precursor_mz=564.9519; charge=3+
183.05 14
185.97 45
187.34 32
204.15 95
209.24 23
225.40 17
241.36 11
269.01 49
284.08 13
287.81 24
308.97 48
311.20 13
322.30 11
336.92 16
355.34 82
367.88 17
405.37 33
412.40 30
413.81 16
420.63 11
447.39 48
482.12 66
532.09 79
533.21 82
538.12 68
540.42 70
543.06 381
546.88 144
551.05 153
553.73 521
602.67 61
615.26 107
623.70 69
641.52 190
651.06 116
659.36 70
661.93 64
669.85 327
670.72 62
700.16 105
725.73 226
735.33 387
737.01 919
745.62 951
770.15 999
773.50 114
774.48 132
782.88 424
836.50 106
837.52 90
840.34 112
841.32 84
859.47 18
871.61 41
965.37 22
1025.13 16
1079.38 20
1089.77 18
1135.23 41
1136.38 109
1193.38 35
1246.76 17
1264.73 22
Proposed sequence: none found
Observed mass: 1691.834 Da

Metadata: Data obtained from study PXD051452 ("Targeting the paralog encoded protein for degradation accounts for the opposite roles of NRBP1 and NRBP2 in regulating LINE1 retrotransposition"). The material is from Homo sapiens. The sample: strain: MCF-7; material: cells; extract: immunoprecipitate, in-gel trypsin digest. Peptides were generated by digestion with trypsin. MS2 resolution: low (0.5 m/z tolerance).